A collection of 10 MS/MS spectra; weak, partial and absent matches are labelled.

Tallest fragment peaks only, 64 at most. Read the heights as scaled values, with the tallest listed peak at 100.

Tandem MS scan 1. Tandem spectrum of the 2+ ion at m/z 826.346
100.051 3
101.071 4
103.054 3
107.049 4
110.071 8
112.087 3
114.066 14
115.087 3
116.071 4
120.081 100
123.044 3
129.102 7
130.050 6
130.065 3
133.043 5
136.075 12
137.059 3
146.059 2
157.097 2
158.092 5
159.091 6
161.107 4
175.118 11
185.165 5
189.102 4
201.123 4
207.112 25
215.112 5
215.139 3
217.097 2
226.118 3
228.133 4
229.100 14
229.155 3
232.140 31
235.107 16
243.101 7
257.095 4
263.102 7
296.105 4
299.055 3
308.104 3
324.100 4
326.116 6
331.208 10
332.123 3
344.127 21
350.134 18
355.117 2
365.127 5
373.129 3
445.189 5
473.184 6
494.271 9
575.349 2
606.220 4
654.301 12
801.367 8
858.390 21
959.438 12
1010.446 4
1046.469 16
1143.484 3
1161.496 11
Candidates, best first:
#1 C(pyrocam)ISFDSTGFC(cam)YVGR (75%)
#2 anything else (25%)
Observed mass: 1650.677 Da
Fragment matches:
m/z 112.087: imm R-17
m/z 120.081: imm F
m/z 129.102: VG-28 internal
m/z 133.043: imm C(cam)
m/z 136.075: imm Y
m/z 157.097: VG internal
m/z 158.092: y1-17
m/z 175.118: y1
m/z 201.123: IS internal
m/z 207.112: SF-28 internal
m/z 215.112: y2-17
m/z 217.097: SF-18 internal
m/z 229.100: a2
m/z 232.140: y2
m/z 235.107: SF internal
m/z 257.095: b2
m/z 263.102: FD internal
m/z 296.105: C(cam)Y-28 internal
m/z 308.104: FC(cam) internal
m/z 324.100: C(cam)Y internal
m/z 326.116: b3-18
m/z 331.208: y3
m/z 332.123: SFD-18 internal
m/z 344.127: b3
m/z 350.134: SFD internal
m/z 365.127: GFC(cam) internal
m/z 473.184: b4-18
m/z 494.271: y4
m/z 606.220: b5
m/z 654.301: y5
m/z 801.367: y6
m/z 858.390: y7
m/z 959.438: y8
m/z 1046.469: y9
m/z 1143.484: y10-18
m/z 1161.496: y10

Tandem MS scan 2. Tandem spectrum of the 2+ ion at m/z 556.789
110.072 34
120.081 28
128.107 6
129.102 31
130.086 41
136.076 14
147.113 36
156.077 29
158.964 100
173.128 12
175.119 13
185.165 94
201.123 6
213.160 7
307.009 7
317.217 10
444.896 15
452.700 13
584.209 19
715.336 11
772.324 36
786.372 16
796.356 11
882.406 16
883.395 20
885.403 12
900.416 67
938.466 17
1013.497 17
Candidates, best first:
#1 VINAFNDGLK, carrying a sodium ion in place of a proton (+21.982 Da) at an undetermined site (90%)
Observed mass: 1111.563 Da
Fragment matches:
m/z 120.081: imm F
m/z 129.102: y1-18
m/z 130.086: y1-17
m/z 147.113: y1
m/z 185.165: a2
m/z 213.160: b2
m/z 317.217: y3
m/z 715.336: y6
m/z 786.372: y7
m/z 796.356: b7
m/z 882.406: y8-18
m/z 883.395: y8-17
m/z 900.416: y8
m/z 1013.497: y9

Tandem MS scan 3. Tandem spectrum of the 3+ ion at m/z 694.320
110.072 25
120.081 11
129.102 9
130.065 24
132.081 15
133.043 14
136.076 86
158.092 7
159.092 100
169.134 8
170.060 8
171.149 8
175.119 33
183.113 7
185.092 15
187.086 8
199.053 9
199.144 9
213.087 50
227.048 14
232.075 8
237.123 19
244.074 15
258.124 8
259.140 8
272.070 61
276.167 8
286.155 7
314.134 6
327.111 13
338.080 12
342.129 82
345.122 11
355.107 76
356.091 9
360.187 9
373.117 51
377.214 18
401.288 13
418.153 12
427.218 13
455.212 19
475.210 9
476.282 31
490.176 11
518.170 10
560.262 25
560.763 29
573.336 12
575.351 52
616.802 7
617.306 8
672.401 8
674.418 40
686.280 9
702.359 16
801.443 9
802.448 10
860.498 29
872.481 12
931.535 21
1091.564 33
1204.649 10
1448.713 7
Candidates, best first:
#1 C(cam)Q(-nh3)TYPDEIC(cam)AWVVVTTR (75%)
#2 anything else (25%)
Observed mass: 2079.938 Da
Fragment matches:
m/z 133.043: a1
m/z 136.076: imm Y
m/z 158.092: y1-17
m/z 159.092: imm W
m/z 171.149: VV-28 internal
m/z 175.119: y1
m/z 185.092: Q(-nh3)T-28 internal
m/z 199.144: VV internal
m/z 213.087: Q(-nh3)T internal
m/z 232.075: C(cam)A internal
m/z 244.074: a2
m/z 258.124: AW internal
m/z 259.140: y2-17
m/z 272.070: b2
m/z 276.167: y2
m/z 286.155: WV internal
m/z 342.129: PDE internal
m/z 345.122: a3
m/z 355.107: b3-18
m/z 356.091: b3-17
m/z 360.187: y3-17
m/z 373.117: b3
m/z 377.214: y3
m/z 418.153: C(cam)AW internal
m/z 455.212: PDEI internal
m/z 476.282: y4
m/z 518.170: b4-18
m/z 575.351: y5
m/z 674.418: y6
m/z 686.280: PDEIC(cam)A internal
m/z 860.498: y7
m/z 931.535: y8
m/z 1091.564: y9
m/z 1204.649: y10
m/z 1448.713: y12

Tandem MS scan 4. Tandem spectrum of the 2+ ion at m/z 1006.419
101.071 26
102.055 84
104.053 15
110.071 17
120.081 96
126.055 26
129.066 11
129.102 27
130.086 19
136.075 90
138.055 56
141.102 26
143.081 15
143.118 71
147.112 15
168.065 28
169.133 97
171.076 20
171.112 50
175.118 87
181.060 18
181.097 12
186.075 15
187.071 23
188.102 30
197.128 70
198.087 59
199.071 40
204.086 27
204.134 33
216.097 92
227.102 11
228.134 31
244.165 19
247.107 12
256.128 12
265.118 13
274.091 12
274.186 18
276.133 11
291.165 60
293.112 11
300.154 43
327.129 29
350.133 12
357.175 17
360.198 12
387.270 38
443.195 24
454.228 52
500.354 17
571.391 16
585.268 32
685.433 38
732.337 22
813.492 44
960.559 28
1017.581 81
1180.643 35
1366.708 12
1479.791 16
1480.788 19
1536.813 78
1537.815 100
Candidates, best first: no confident match
Observed mass: 2010.823 Da

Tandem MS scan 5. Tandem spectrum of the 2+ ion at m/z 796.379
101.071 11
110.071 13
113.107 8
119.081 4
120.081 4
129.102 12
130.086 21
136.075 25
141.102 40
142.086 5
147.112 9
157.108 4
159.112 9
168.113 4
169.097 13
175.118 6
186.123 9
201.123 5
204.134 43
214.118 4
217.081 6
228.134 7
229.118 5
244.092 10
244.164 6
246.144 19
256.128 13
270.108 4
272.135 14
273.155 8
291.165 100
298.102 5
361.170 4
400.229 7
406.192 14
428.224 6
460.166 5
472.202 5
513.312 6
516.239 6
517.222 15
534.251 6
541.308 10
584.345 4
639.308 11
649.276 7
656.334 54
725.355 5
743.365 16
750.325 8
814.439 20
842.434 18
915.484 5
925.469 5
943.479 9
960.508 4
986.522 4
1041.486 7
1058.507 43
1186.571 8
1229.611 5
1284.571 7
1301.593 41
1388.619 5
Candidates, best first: unidentified
Observed mass: 1590.743 Da

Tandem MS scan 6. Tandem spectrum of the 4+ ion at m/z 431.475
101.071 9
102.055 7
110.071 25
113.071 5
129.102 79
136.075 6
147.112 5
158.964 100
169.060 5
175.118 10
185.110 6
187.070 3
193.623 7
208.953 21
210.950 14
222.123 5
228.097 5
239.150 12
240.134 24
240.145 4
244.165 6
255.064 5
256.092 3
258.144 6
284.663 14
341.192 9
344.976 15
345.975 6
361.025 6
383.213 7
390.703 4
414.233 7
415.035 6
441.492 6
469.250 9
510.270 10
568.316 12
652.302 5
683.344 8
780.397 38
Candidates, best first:
#1 KEGVDGTQKPDVQH(cam)K (90%)
Explained intensity: 50% | Backbone bonds with an ion: 8 of 14 | From protein: Alpha-1B-glycoprotein (A1bg, Q9EPH1) | Position in protein: 166-180 | Observed mass: 1721.871 Da
Fragment matches:
m/z 101.071: imm Q
m/z 102.055: imm E
m/z 110.071: imm H
m/z 129.102: y1-18
m/z 147.112: y1
m/z 240.134: b2-18
m/z 258.144: b2
m/z 284.663: y4^2
m/z 341.192: y2
m/z 390.703: y6^2
m/z 414.233: b4
m/z 469.250: y3
m/z 510.270: y8-17^2
m/z 568.316: y4
m/z 683.344: y5
m/z 780.397: y6

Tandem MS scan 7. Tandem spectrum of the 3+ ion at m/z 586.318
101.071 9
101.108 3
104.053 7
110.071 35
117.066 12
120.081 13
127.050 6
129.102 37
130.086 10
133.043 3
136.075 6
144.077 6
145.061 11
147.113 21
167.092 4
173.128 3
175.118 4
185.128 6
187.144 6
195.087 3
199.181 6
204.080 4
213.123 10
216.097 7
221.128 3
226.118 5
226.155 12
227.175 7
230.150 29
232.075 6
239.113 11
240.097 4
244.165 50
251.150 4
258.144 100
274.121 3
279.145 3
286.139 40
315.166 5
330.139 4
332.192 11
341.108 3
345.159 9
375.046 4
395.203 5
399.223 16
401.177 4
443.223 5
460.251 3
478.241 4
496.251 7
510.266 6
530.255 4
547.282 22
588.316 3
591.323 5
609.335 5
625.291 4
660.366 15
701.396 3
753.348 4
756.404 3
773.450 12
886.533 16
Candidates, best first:
#1 (cam)-SIHTLFGDKLC(cam)AIPK (85%)
#2 anything else (15%)
Explained intensity: 60% | Backbone bonds with an ion: 10 of 14 | From protein: Albumin (Alb, P02770) | Position in protein: 89-103 | Observed mass: 1755.932 Da
Fragment matches:
m/z 101.108: imm K
m/z 110.071: imm H
m/z 117.066: a1
m/z 120.081: imm F
m/z 129.102: y1-18
m/z 130.086: y1-17
m/z 133.043: imm C(cam)
m/z 145.061: b1
m/z 147.113: y1
m/z 185.128: AI internal
m/z 204.080: C(cam)A-28 internal
m/z 226.155: y2-18
m/z 230.150: a2
m/z 232.075: C(cam)A internal
m/z 239.113: HT internal
m/z 244.165: y2
m/z 251.150: IH internal
m/z 258.144: b2
m/z 274.121: LC(cam) internal
m/z 345.159: LC(cam)A internal
m/z 395.203: b3
m/z 478.241: b4-18
m/z 496.251: b4
m/z 588.316: y5
m/z 591.323: b5-18
m/z 609.335: b5
m/z 701.396: y6
m/z 756.404: b6

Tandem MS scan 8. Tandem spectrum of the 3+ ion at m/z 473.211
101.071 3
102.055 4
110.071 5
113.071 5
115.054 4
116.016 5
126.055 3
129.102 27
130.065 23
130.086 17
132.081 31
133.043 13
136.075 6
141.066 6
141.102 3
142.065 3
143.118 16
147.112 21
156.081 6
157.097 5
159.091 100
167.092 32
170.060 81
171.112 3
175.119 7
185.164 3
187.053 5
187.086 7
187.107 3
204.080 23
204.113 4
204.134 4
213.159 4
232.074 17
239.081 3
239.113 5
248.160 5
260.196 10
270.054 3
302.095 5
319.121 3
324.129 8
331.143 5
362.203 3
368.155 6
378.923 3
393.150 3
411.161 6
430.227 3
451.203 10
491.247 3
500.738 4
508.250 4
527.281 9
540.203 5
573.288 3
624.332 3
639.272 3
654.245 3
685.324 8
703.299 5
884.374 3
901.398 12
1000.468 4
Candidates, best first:
#1 WC(cam)AVSEH(cam)ENTK (85%)
#2 anything else (15%)
Explained intensity: 40% | Backbone bonds with an ion: 7 of 10 | Observed mass: 1416.611 Da
Fragment matches:
m/z 102.055: imm E
m/z 110.071: imm H
m/z 129.102: y1-18
m/z 130.086: y1-17
m/z 133.043: imm C(cam)
m/z 147.112: y1
m/z 159.091: imm W
m/z 248.160: y2
m/z 319.121: a2
m/z 331.143: C(cam)AV internal
m/z 362.203: y3
m/z 393.150: SEH(cam)-18 internal
m/z 411.161: SEH(cam) internal
m/z 451.203: y7^2
m/z 491.247: y4
m/z 500.738: y8^2
m/z 540.203: SEH(cam)E internal
m/z 685.324: y5
m/z 884.374: y7-17
m/z 901.398: y7
m/z 1000.468: y8

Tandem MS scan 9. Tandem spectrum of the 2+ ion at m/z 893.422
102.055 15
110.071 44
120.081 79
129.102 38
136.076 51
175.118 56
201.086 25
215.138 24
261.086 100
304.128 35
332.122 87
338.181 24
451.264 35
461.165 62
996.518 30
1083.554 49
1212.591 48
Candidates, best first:
#1 YN(-nh3)AELESGNQFVLYR (75%)
#2 anything else (25%)
Observed mass: 1784.829 Da
Fragment matches:
m/z 102.055: imm E
m/z 120.081: imm F
m/z 136.076: imm Y
m/z 175.118: y1
m/z 201.086: AE internal
m/z 261.086: b2
m/z 304.128: a3
m/z 332.122: b3
m/z 338.181: y2
m/z 451.264: y3
m/z 461.165: b4
m/z 996.518: y8
m/z 1083.554: y9
m/z 1212.591: y10

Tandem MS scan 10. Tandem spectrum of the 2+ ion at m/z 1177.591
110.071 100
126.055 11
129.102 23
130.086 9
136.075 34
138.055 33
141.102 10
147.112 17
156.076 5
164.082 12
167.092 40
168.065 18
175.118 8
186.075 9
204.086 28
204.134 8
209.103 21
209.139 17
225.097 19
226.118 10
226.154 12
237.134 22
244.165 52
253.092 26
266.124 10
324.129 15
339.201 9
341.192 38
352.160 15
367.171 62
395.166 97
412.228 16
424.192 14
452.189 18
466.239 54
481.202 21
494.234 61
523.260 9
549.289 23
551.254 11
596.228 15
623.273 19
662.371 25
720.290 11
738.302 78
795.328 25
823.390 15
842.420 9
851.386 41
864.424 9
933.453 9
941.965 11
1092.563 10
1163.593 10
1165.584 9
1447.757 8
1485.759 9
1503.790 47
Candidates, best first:
#1 AADHVEDLPGALSTLSDLHAH(cam)K (75%)
#2 anything else (25%)
Observed mass: 2353.167 Da
Fragment matches:
m/z 110.071: imm H
m/z 129.102: y1-18
m/z 130.086: y1-17
m/z 147.112: y1
m/z 209.103: HA internal
m/z 209.139: HV-28 internal
m/z 225.097: DH-28 internal
m/z 226.118: PGA internal
m/z 237.134: HV internal
m/z 253.092: DH internal
m/z 266.124: AH(cam) internal
m/z 324.129: ADH internal
m/z 339.201: LPGA internal
m/z 341.192: y2
m/z 352.160: DHV internal
m/z 367.171: a4
m/z 395.166: b4
m/z 412.228: y3
m/z 466.239: a5
m/z 481.202: DHVE internal
m/z 494.234: b5
m/z 549.289: y4
m/z 623.273: b6
m/z 662.371: y5
m/z 720.290: b7-18
m/z 738.302: b7
m/z 823.390: a8
m/z 851.386: b8
m/z 864.424: y7
m/z 1165.584: y10
m/z 1503.790: y14

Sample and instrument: Organism: Rattus norvegicus. The study defines the protein composition of scent marks deposited by female rats and compares it with voided urine and clitoral gland extracts to identify the tissue origin of scent proteins. Samples come from Brown Norway and Wistar Han laboratory females and from wild-caught females, and were analysed by label-free quantitative proteomics. Digest: trypsin.